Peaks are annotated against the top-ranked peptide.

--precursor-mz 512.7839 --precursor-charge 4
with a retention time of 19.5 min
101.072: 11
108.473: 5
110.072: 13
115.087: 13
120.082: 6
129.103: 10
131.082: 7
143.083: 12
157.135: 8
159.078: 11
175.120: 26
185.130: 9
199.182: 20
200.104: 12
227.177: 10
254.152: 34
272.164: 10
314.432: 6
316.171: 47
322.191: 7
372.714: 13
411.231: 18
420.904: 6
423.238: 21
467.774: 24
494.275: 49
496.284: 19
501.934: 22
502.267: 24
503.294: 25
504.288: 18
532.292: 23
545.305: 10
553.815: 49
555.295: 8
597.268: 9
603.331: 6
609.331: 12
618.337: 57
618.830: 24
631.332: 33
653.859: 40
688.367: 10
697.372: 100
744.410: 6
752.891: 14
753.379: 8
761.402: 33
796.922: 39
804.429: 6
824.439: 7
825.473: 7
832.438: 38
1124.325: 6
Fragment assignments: 175.120 -> y1 +R, 411.231 -> y8(2+), 467.774 -> y9(2+) +L, 503.294 -> y10(2+) +A, 553.815 -> y11(2+) +T, 618.337 -> y12(2+) +E, 653.859 -> y13(2+) +A, 697.372 -> y14(2+) +S, 761.402 -> y15(2+) +Q, 796.922 -> y16(2+) +A, 832.438 -> y17(2+) +A, 555.295 -> y17(3+), 159.078 -> b2 +AS, 272.164 -> b3 +L, 804.429 -> y8-17, 545.305 -> y11-17(2+), 609.331 -> y12-18(2+), 688.367 -> y14-18(2+), 752.891 -> y15-17(2+), 254.152 -> b3-18, 131.082 -> a2, 115.087 -> int. AA-28, 143.083 -> int. AA, 157.135 -> int. IA-28, 185.130 -> int. IA, 199.182 -> int. LI-28, 200.104 -> int. AQ, 227.177 -> int. LI, 101.072 -> immonium Q, 110.072 -> immonium H
What it could be:
1. ASLIAAQSAETALGRPHAAGR (0.99)
PTMs: none | Chemical formula: C86H146N30O28 | Error: +6.9 ppm | Intensity explained: 64% | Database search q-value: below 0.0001 | Protein: Phosphomethylpyrimidine synthase (C3Y92_06490, A0A4P6HJ78)

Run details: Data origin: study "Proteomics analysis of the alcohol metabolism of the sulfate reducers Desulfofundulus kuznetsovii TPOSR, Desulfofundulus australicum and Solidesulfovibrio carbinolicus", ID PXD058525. Recorded for this sample: material: cells; genotype: wild type; treatment: electron donor: ethanol; dose: 20 mM; medium: sulfate basal medium with cobalt and vitamin B12; time: mid-exponential phase. The peptides result from digestion with trypsin. Fragmentation: HCD; instrument: Orbitrap Exploris 480.